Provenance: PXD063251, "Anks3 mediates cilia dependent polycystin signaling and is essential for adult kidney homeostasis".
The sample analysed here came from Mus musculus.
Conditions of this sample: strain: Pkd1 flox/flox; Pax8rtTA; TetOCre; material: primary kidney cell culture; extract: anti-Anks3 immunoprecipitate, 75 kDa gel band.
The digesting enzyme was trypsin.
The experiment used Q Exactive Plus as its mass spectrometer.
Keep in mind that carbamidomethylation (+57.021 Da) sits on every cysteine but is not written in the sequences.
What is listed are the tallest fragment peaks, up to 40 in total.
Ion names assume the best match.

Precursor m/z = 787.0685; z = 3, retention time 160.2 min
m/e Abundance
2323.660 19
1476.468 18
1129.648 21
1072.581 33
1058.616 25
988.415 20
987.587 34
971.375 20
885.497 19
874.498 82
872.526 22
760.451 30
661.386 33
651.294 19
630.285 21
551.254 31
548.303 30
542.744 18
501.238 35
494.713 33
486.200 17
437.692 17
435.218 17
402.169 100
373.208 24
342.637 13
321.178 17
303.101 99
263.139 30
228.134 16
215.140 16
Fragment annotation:
* 321.178 = y3
* 435.218 = y4
* 548.303 = y5
* 661.386 = y6
* 760.451 = y7
* 874.498 = y8
* 987.587 = y9
* 1058.616 = y10
* 1129.648 = y11
* 988.415 = b9
* 971.375 = b9-NH3
Putative peptide: QALM(ox)DNANNLEAALNVLLNSSK
Conf.: good, 90%
Modified residues: oxidation on M4 | Formula: C98H167N29O36S | Explained intensity: 35% | Bond coverage: 10 of 21 | Protein: Tudor domain-containing protein 3 (Tdrd3, Q91W18) | Residues: 307-328 | Organism: Mus musculus | Precursor neutral mass: 2358.184 Da